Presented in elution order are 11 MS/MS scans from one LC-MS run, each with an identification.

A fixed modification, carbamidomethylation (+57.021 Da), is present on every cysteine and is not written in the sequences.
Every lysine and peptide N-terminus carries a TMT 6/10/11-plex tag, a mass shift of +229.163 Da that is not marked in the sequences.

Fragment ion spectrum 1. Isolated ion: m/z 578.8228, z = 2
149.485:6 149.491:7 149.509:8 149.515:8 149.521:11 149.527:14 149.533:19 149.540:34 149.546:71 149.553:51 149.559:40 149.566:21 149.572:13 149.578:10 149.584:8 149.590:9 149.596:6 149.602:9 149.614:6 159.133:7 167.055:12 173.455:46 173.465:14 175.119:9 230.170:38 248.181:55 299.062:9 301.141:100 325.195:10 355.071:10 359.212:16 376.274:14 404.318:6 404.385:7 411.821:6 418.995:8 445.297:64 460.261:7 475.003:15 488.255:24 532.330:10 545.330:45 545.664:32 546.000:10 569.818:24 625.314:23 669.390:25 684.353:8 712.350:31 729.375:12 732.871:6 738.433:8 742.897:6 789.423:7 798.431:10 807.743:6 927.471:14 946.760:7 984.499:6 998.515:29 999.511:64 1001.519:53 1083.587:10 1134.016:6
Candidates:
* EEHILMR	0.90
Modified residues: only the fixed ones
Theoretical neutral mass: 1155.6273 Da
Matched intensity: 15%
From protein: Inositol 1,4,5-triphosphate receptor associated 1 (IRAG1, Q9Y6F6)
Taxon: Homo sapiens
Order not shown by the fragments: I4-M6
Assignments: y1 = 175.119 | whole tag = 230.170 | b1 = 359.212 | a2 = 460.261 | b2 = 488.255 | y4 = 532.330 | p-18^2+ = 569.818 | b3 = 625.314 | y5 = 669.390 | y6 = 798.431

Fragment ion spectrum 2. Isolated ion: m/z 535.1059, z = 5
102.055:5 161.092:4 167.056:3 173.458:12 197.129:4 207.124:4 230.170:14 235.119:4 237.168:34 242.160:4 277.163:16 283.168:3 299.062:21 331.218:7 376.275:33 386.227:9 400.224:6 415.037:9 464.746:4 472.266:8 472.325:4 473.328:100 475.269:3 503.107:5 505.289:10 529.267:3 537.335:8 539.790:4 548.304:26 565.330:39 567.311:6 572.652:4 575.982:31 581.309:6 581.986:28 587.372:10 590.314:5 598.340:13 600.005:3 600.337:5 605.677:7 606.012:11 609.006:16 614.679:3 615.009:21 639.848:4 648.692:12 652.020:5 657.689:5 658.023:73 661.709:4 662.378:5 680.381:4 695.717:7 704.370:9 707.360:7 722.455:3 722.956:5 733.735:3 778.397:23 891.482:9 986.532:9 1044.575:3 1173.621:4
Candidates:
* TPHPHEEKVETVEINPK	0.99
Modified residues: only the fixed ones
Theoretical neutral mass: 2670.4950 Da
Matched intensity: 60%
From protein: POC1 centriolar protein homolog B (POC1B, Q8TC44)
Taxon: Homo sapiens
Order not shown by the fragments: P2-H3
Assignments: E immonium = 102.055 | PH-28 internal = 207.124 | whole tag = 230.170 | PH internal = 235.119 | y2^2+ = 237.168 | b3^2+ = 283.168 | b1 = 331.218 | y1 = 376.275 | b5^2+ = 400.224 | b6^2+ = 464.746 | b8^3+ = 472.266 | y2 = 473.328 | b9^3+ = 505.289 | b7^2+ = 529.267 | a3 = 537.335 | b10^3+ = 548.304 | b3 = 565.330 | b11^3+ = 581.986 | y3 = 587.372 | b12^3+ = 615.009 | b13^3+ = 658.023 | b4 = 662.378 | b14^3+ = 695.717 | b15^3+ = 733.735 | b13^2+ = 986.532

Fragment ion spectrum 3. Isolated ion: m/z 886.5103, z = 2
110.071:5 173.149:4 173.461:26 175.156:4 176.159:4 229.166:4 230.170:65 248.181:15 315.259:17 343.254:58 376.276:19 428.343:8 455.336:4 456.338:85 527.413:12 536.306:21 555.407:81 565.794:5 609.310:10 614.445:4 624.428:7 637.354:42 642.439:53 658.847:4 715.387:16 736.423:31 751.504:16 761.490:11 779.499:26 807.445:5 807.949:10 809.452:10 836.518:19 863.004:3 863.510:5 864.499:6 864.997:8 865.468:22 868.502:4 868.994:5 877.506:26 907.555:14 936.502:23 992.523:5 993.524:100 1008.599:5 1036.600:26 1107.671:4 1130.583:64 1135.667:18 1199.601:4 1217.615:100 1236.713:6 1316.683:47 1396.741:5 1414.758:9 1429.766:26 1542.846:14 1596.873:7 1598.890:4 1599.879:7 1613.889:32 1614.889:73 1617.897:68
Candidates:
* LLVSHGAEVTCK	0.99
Modified residues: only the fixed ones
Theoretical neutral mass: 1771.0068 Da
Matched intensity: 77%
From protein: Serine/threonine-protein phosphatase 6 regulatory ankyrin repeat subunit A (ANKRD28, O15084)
Taxon: Homo sapiens
Order not shown by the fragments: none
Assignments: H immonium = 110.071 | whole tag = 230.170 | a1 = 315.259 | b1 = 343.254 | y1 = 376.276 | a2 = 428.343 | b2 = 456.338 | a3 = 527.413 | y2 = 536.306 | b3 = 555.407 | y8^2+ = 565.794 | y9^2+ = 609.310 | a4 = 614.445 | b4-18 = 624.428 | y3 = 637.354 | b4 = 642.439 | y10^2+ = 658.847 | y11^2+ = 715.387 | y4 = 736.423 | a5 = 751.504 | b5-18 = 761.490 | b5 = 779.499 | b6 = 836.518 | y5 = 865.468 | p-18^2+ = 877.506 | b7 = 907.555 | y6 = 936.502 | y7 = 993.524 | a8 = 1008.599 | b8 = 1036.600 | a9 = 1107.671 | y8 = 1130.583 | b9 = 1135.667 | y9-18 = 1199.601 | y9 = 1217.615 | b10 = 1236.713 | y10 = 1316.683 | b11 = 1396.741 | y11 = 1429.766

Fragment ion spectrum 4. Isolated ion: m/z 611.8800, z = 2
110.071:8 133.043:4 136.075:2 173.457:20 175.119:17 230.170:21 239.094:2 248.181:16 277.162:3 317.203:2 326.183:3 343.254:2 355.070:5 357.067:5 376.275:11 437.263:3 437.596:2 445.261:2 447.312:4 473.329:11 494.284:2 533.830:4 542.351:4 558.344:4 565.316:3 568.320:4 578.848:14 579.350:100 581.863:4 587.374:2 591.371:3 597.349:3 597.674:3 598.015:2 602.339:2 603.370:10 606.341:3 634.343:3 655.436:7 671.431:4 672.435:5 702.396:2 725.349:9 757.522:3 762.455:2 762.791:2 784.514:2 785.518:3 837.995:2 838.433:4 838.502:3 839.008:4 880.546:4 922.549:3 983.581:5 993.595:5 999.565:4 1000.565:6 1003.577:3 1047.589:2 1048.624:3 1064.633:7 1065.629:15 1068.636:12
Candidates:
* AQLLPQPAR	0.90
Modified residues: only the fixed ones
Theoretical neutral mass: 1221.7396 Da
Matched intensity: 17%
From protein: Katanin-interacting protein (KATNIP, O60303)
Taxon: Homo sapiens
Order not shown by the fragments: Q2-L3, P5-Q6, P7-A8
Assignments: y1 = 175.119 | whole tag = 230.170 | y3-17 = 326.183 | b3 = 542.351 | y5 = 568.320 | p-17^2+ = 603.370 | b4 = 655.436 | b6 = 880.546 | y8 = 922.549

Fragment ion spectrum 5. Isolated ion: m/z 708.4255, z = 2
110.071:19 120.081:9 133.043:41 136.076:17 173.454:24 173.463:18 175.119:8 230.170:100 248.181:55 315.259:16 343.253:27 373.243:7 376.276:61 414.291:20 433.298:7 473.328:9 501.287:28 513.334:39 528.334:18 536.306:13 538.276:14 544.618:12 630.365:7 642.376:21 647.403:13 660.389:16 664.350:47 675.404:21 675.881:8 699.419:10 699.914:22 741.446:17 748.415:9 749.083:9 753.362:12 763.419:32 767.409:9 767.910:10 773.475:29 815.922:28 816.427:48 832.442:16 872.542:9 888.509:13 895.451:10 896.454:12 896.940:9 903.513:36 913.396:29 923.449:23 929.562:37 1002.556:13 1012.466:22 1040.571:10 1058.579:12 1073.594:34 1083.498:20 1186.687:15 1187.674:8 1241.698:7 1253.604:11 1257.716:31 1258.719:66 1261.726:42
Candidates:
* IANFVEHK	0.99
Modified residues: only the fixed ones
Theoretical neutral mass: 1414.8338 Da
Matched intensity: 37%
From protein: SEC23-interacting protein (SEC23IP, Q9Y6Y8)
Taxon: Homo sapiens
Order not shown by the fragments: none
Assignments: H immonium = 110.071 | F immonium = 120.081 | whole tag = 230.170 | a1 = 315.259 | b1 = 343.253 | y1 = 376.276 | b2 = 414.291 | y2 = 513.334 | b3 = 528.334 | y3 = 642.376 | a4 = 647.403 | b4 = 675.404 | p-18^2+ = 699.419 | p-17^2+ = 699.914 | y4 = 741.446 | y5 = 888.509 | b6 = 903.513 | y6 = 1002.556 | b7 = 1040.571 | y7 = 1073.594

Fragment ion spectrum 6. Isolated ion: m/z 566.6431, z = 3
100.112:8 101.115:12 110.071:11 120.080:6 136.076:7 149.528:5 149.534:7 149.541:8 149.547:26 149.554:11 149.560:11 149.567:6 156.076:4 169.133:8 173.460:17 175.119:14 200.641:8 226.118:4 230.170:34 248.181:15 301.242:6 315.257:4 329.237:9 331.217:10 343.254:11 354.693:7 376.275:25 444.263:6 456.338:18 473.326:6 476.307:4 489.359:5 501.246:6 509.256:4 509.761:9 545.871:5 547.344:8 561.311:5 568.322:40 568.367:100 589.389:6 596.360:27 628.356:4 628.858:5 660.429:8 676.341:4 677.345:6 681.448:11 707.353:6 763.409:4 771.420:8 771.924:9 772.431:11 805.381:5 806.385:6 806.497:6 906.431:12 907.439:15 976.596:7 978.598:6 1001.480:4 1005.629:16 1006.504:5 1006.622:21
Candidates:
* TPPAPVTEEMLQR	0.90
Modified residues: only the fixed ones
Theoretical neutral mass: 1696.9021 Da
Matched intensity: 29%
From protein: Stabilizer of axonemal microtubules 5 (SAXO5, Q8NA69)
Taxon: Homo sapiens
Order not shown by the fragments: P2-A4, P5-V6, E9-Q12
Assignments: y1 = 175.119 | whole tag = 230.170 | b1 = 331.217 | a4 = 568.367 | b4 = 596.360 | y5 = 676.341 | y6 = 805.381 | y7 = 906.431

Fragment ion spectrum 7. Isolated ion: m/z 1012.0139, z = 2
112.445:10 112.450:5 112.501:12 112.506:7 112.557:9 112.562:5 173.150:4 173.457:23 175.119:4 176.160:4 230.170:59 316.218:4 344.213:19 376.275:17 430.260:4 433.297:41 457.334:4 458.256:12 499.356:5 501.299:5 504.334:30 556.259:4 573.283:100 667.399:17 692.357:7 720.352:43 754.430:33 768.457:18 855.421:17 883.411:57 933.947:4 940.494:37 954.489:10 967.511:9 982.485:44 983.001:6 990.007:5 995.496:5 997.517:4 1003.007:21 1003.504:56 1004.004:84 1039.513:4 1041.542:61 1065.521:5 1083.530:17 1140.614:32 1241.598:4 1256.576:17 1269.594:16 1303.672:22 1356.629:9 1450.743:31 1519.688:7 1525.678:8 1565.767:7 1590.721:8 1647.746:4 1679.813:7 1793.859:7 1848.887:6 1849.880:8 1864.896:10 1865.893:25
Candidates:
* NNDFYVTGESYAGK	0.99
Modified residues: only the fixed ones
Theoretical neutral mass: 2022.0100 Da
Matched intensity: 80%
From protein: Probable serine carboxypeptidase CPVL (CPVL, Q9H3G5)
Taxon: Homo sapiens
Order not shown by the fragments: G8-E9
Assignments: whole tag = 230.170 | a1 = 316.218 | b1 = 344.213 | y1 = 376.275 | a2 = 430.260 | y2 = 433.297 | b2 = 458.256 | y3 = 504.334 | b3-17 = 556.259 | b3 = 573.283 | y4 = 667.399 | a4 = 692.357 | b4 = 720.352 | y5 = 754.430 | a5 = 855.421 | b5 = 883.411 | y7 = 940.494 | a6 = 954.489 | b6 = 982.485 | p-18^2+ = 1003.007 | p-17^2+ = 1003.504 | p-17^2+ 13C = 1004.004 | y8 = 1041.542 | b7-18 = 1065.521 | b7 = 1083.530 | y9 = 1140.614 | a9 = 1241.598 | b9 = 1269.594 | y10 = 1303.672 | b10 = 1356.629 | y11 = 1450.743 | b11 = 1519.688 | y12 = 1565.767 | b12 = 1590.721 | b13 = 1647.746 | y13 = 1679.813

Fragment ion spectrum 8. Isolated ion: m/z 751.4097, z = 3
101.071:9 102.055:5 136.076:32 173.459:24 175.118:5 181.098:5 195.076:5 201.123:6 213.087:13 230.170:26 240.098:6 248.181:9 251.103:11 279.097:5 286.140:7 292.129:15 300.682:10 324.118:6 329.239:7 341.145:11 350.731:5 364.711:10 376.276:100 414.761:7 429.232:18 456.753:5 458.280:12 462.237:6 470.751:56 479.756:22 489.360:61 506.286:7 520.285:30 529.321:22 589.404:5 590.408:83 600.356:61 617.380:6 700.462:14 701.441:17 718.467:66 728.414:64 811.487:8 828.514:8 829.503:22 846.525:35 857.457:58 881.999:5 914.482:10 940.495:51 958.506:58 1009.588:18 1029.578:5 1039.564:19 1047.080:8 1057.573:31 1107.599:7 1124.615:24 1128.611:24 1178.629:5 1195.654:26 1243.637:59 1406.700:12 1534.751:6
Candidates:
* VEAAQETVADYQQTIK	0.99
Modified residues: only the fixed ones
Theoretical neutral mass: 2251.2102 Da
Matched intensity: 79%
From protein: Dynactin subunit 1 (DCTN1, Q14203)
Taxon: Homo sapiens
Order not shown by the fragments: none
Assignments: Q immonium = 101.071 | E immonium = 102.055 | Y immonium = 136.076 | TV internal = 201.123 | whole tag = 230.170 | DY-28 internal = 251.103 | DY internal = 279.097 | VAD internal = 286.140 | YQ internal = 292.129 | b1 = 329.239 | y4-18^2+ = 350.731 | y1 = 376.276 | y5-18^2+ = 414.761 | b2 = 458.280 | y2 = 489.360 | b3 = 529.321 | y3 = 590.408 | b4 = 600.356 | y4-18 = 700.462 | y4-17 = 701.441 | y4 = 718.467 | b5 = 728.414 | y5-18 = 828.514 | y5-17 = 829.503 | y5 = 846.525 | b6 = 857.457 | b7-18 = 940.495 | b7 = 958.506 | y6 = 1009.588 | a8 = 1029.578 | b8-18 = 1039.564 | b8 = 1057.573 | y7 = 1124.615 | b9 = 1128.611 | y8-17 = 1178.629 | y8 = 1195.654 | b10 = 1243.637 | b11 = 1406.700 | b12 = 1534.751

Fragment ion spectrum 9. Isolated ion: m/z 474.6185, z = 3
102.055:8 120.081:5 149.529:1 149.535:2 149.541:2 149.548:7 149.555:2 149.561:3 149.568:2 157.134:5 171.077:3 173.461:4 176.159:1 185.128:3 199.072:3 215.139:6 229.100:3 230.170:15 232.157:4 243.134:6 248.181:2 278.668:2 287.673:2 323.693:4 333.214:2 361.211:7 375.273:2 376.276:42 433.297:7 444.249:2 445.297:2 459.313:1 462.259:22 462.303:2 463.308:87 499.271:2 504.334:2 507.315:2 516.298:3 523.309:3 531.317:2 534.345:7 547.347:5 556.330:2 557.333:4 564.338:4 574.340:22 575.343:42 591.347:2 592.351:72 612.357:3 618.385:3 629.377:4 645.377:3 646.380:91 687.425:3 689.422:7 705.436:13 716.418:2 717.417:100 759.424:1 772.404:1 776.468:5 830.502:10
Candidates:
* MTIAALESK	0.99
Modified residues: only the fixed ones
Theoretical neutral mass: 1420.8365 Da
Matched intensity: 85%
From protein: Myosin-14 (MYH14, Q7Z406)
Taxon: Homo sapiens
Order not shown by the fragments: none
Assignments: E immonium = 102.055 | IA-28 internal = 157.134 | IA internal = 185.128 | TI internal = 215.139 | whole tag = 230.170 | y2^2+ = 232.157 | LE internal = 243.134 | y3-18^2+ = 287.673 | a1 = 333.214 | b1 = 361.211 | y1 = 376.276 | b2-18 = 444.249 | y2-18 = 445.297 | b2 = 462.259 | y2 = 463.308 | a3 = 547.347 | b3-18 = 557.333 | y3-18 = 574.340 | b3 = 575.343 | y3 = 592.351 | a4 = 618.385 | b4 = 646.380 | y4-18 = 687.425 | a5 = 689.422 | y4 = 705.436 | b5 = 717.417 | y5 = 776.468 | b6 = 830.502

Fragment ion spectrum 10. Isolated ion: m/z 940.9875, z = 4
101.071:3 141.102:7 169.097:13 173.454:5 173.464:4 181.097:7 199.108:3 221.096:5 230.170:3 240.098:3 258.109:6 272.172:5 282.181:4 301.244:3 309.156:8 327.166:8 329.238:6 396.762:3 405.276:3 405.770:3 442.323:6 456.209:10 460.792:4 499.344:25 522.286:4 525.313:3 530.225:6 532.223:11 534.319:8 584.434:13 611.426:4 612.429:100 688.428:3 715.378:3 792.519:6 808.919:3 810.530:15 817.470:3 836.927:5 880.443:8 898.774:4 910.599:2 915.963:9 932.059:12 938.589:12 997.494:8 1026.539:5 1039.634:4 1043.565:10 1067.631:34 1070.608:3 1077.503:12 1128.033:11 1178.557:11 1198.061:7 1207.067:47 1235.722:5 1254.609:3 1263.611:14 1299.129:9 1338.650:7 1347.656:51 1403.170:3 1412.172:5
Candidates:
* VLGLPTQEPALGTTCYASGWGSIEPEEFLRPR	0.99
Modified residues: only the fixed ones
Theoretical neutral mass: 3759.9133 Da
Matched intensity: 88%
From protein: Kallikrein-2 (KLK2, P20151)
Taxon: Homo sapiens
Order not shown by the fragments: P5-T6, G19-W20, G21-E24, P25-E26, F28-R30, P31-R32
Assignments: Q immonium = 101.071 | PA-28 internal = 141.102 | PA internal = 169.097 | PT-18 internal = 181.097 | PT internal = 199.108 | whole tag = 230.170 | QE-18 internal = 240.098 | QE internal = 258.109 | y2 = 272.172 | PAL internal = 282.181 | a1 = 301.244 | PTQ-18 internal = 309.156 | PTQ internal = 327.166 | b1 = 329.238 | b2 = 442.323 | PTQE internal = 456.209 | b3 = 499.344 | y8^2+ = 522.286 | a4 = 584.434 | b4 = 612.429 | y5 = 688.428 | y12^2+ = 715.378 | b6-18 = 792.519 | b6 = 810.530 | y6 = 817.470 | y14^2+ = 836.927 | y15^2+ = 880.443 | y24^3+ = 898.774 | a7 = 910.599 | y16^2+ = 915.963 | b7 = 938.589 | y17^2+ = 997.494 | y8-17 = 1026.539 | a8 = 1039.634 | y8 = 1043.565 | b8 = 1067.631 | y18^2+ = 1077.503 | y19^2+ = 1128.033 | y20^2+ = 1178.557 | y21-18^2+ = 1198.061 | y21^2+ = 1207.067 | b10 = 1235.722 | y22-18^2+ = 1254.609 | y22^2+ = 1263.611 | y23^2+ = 1299.129 | y24-18^2+ = 1338.650 | y24^2+ = 1347.656 | y25-18^2+ = 1403.170 | y25^2+ = 1412.172

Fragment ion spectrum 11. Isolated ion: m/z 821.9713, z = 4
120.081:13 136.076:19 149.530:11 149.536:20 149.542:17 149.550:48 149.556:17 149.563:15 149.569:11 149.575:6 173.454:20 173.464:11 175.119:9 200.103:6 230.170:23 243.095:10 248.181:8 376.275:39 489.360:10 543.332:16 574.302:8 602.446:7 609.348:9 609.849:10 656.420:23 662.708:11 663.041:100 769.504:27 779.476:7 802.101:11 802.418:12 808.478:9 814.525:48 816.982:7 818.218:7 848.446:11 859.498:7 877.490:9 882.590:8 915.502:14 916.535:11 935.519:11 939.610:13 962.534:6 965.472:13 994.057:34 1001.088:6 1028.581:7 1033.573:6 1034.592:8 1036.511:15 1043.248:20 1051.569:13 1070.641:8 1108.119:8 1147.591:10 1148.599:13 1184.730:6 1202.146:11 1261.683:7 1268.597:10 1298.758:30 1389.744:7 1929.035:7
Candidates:
* ELAILLGMLDPAEKDEKGMPVTAR	0.90
Modified residues: only the fixed ones
Theoretical neutral mass: 3283.8492 Da
Matched intensity: 37%
From protein: Peroxiredoxin-6 (PRDX6, P30041)
Taxon: Homo sapiens
Order not shown by the fragments: E1-A3, P11-D15, E16-A23
Assignments: y1 = 175.119 | whole tag = 230.170 | b3 = 543.332 | y9^2+ = 609.348 | y9^2+ 13C = 609.849 | b4 = 656.420 | y14^3+ = 663.041 | b5 = 769.504 | b6 = 882.590 | b7 = 939.610 | y14^2+ = 994.057 | b15^2+ = 1034.592 | y15^2+ = 1051.569 | b8 = 1070.641 | y16^2+ = 1108.119 | y18^2+ = 1202.146 | b10 = 1298.758

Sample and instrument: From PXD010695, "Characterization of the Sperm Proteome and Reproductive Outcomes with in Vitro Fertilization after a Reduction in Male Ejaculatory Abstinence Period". Biological source: Homo sapiens. The study asks why semen from a short ejaculatory abstinence gives better sperm quality and IVF outcomes. Normal men gave a semen sample after 3–7 days of abstinence and a second one after 1–3 hours, and sperm proteomes and protein lysine modifications were compared between the two abstinence periods. The sample: material: sperm from semen; clinical group: normal. Proteins were digested with trypsin. Recorded with HCD fragmentation (instrument: Orbitrap Fusion).